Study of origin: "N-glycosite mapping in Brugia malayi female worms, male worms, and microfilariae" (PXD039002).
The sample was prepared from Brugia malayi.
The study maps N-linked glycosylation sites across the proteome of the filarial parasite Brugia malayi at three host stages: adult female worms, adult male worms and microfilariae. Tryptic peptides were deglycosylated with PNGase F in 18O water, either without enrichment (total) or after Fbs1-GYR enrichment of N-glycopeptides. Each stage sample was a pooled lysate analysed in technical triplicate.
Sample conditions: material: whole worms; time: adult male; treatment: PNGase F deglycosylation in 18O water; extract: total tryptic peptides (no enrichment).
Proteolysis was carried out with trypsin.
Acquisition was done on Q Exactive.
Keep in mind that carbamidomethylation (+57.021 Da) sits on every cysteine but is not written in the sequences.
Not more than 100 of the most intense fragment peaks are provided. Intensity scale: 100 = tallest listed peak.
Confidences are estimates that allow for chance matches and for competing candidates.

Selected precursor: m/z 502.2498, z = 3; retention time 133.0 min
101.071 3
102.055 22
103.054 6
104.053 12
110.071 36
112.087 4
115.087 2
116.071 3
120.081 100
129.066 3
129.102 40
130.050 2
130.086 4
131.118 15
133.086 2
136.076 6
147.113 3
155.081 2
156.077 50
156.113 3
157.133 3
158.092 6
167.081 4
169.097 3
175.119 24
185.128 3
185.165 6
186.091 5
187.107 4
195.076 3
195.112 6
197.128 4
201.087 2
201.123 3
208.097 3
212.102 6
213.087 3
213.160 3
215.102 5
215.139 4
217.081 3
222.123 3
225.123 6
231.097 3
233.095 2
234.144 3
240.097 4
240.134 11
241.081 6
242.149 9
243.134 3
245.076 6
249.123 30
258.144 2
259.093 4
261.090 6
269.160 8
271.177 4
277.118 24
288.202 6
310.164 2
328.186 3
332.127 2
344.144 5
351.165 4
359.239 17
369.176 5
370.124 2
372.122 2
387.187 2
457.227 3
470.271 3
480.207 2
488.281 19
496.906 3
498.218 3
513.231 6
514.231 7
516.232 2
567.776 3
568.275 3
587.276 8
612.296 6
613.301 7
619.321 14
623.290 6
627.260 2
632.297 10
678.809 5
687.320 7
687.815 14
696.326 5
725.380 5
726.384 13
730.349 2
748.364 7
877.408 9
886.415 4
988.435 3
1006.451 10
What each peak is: 175.119 (y1+ +R); 288.202 (y2+ +L); 359.239 (y3+ +A); 488.281 (y4+ +E); 619.321 (y5+ +M); 310.164 (y5++); 748.364 (y6+ +E); 877.408 (y7+ +E); 1006.451 (y8+ +E); 567.776 (y9++ +K); 632.297 (y10++ +E); 696.326 (y11++ +Q); 242.149 (b2+ +LQ); 886.415 (b7+); 158.092 (y1-NH3+); 271.177 (y2-NH3+); 470.271 (y4-H2O+); 730.349 (y6-H2O+); 988.435 (y8-H2O+); 623.290 (y10-H2O++); 687.320 (y11-H2O++); 687.815 (y11-NH3++); 225.123 (b2-NH3+); 332.127 (int MEA); 369.176 (int EKE-H2O); 387.187 (int EKE); 516.232 (int EKEE); 101.071 (imm Q); 102.055 (imm E); 104.053 (imm M); 112.087 (imm R-NH3); 568.275 (y9++ isotope)
ID: LQEKEEEMEALR
Conf.: 99%
Modified residues: none | Elemental formula: C62H105N17O24S | Explained intensity: 31% | Bonds covered: 11 of 11 | Residues the ladder does not order: none